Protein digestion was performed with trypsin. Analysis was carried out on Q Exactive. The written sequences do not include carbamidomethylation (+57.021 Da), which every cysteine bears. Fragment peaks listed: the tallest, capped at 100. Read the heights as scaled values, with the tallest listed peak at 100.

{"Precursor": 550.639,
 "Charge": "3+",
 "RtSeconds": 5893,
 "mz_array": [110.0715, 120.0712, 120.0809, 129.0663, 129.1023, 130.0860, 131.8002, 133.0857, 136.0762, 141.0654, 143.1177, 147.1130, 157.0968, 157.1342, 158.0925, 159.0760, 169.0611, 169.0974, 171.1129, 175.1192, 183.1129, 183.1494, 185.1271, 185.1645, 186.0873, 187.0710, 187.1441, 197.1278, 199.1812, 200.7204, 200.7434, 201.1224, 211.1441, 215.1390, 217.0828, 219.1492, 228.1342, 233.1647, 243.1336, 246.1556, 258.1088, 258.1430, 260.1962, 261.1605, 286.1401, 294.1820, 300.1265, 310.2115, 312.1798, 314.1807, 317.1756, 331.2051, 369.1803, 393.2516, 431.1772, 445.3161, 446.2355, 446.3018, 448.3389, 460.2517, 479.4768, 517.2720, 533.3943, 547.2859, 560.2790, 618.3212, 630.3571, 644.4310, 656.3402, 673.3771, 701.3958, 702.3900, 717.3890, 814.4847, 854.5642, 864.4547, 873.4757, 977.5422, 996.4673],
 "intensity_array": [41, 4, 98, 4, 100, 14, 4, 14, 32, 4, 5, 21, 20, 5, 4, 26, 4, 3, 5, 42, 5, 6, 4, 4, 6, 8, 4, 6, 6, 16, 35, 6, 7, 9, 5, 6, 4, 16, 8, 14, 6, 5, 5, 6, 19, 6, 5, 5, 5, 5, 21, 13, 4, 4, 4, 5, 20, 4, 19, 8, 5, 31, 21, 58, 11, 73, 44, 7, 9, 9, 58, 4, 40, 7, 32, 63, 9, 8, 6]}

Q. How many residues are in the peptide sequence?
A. The peptide is 15 residues long.

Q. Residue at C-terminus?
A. That is arginine (R).

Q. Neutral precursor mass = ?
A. 1648.895 Da; that is (m/z − 1.00728) times 3.

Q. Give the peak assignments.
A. imm. F at 120.0809; y6 at 618.3212; y8 at 864.4547; y5 at 547.2859; y1 at 175.1192; y7 at 717.3890; b4 at 446.2355; EVG internal at 286.1401; a2 at 233.1647; y3 at 331.2051; b5 at 560.2790; b6-NH3 at 656.3402; b6 at 673.3771; y4 at 460.2517; y9 at 977.5422; b2 at 261.1605; VAS internal at 258.1430; b3-H2O at 314.1807; y1-NH3 at 158.0925

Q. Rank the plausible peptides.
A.
  LFANNILFVASEVGR [very strong]

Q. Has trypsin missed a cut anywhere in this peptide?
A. None were missed.

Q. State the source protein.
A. ATP synthase subunit gamma (552699, A0A7M7RBY2), residues 142 to 156.

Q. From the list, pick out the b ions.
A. b2, b4, b5 and b6.

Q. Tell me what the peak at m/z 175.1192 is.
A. The peak at m/z 175.1192 is assigned to y1, which represents the last residue (R), charge 1+.